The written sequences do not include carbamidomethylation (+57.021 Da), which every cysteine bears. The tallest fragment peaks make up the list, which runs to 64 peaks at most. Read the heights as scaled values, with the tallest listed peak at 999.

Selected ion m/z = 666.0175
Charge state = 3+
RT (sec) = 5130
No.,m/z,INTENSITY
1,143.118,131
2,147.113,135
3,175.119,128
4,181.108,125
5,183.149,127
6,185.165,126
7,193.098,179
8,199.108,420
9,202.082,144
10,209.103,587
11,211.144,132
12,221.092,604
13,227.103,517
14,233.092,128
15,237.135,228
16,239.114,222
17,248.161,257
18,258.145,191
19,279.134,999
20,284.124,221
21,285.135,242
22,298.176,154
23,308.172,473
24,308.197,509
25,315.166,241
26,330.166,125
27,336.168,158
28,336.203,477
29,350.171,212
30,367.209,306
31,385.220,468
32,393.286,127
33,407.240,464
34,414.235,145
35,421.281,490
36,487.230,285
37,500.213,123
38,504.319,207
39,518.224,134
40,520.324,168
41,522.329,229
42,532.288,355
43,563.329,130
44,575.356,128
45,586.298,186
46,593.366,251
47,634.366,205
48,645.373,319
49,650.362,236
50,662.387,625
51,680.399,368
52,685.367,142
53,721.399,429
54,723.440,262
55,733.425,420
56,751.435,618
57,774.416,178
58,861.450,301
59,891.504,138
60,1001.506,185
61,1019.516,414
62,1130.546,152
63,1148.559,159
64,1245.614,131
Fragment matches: 147.113 y1 +K, 248.161 y2 +T, 385.220 y3 +H, 532.288 y4 +F, 645.373 y5 +L, 774.416 y6 +E, 861.450 y7 +S, 1019.516 y9 +GT, 1148.559 y10 +E, 1245.614 y11 +P, 308.197 b3 +PPI, 421.281 b4 +L, 522.329 b5 +T, 593.366 b6 +A, 680.399 b7 +S, 751.435 b8 +A, 367.209 y3-H2O, 1001.506 y9-H2O, 1130.546 y10-H2O, 504.319 b5-H2O, 575.356 b6-H2O, 662.387 b7-H2O, 733.425 b8-H2O, 393.286 a4, 723.440 a8, 183.149 internal PI-CO, 199.108 internal PE-CO, 211.144 internal PI, 227.103 internal PE, 239.114 internal HT, 284.124 internal PEG, 285.135 internal FH, 330.166 internal SEL
Proposed peptide: PPILTASAPEGTSELFHTK (very high, 99%)
Chemical formula: C90H142N22O29 | Matched intensity: 54% | Backbone bonds with an ion: 15 of 18 | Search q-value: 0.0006 | Protein's organism: Staphylococcus aureus | Neutral mass: 1995.031 Da | Residues whose order the peaks leave open: P1-I3, G11-T12

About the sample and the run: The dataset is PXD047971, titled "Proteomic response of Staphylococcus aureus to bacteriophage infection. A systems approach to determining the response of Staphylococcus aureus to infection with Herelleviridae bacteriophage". Sample organism: Staphylococcus aureus. The study asks how a phage-resistant clinical Staphylococcus aureus strain of sequence type 239 responds to infection with a Herelleviridae phage. Exponential cultures were either infected with phage vB_SauM-515A1 at MOI 10 or left uninfected for 30 min, in three biological replicates, and analysed by proteomics alongside transcriptomics. Sample details: strain: SA191REV (sequence type 239); material: cells; medium: LB. Proteolytic enzyme: trypsin. Acquisition was done on Q Exactive HF.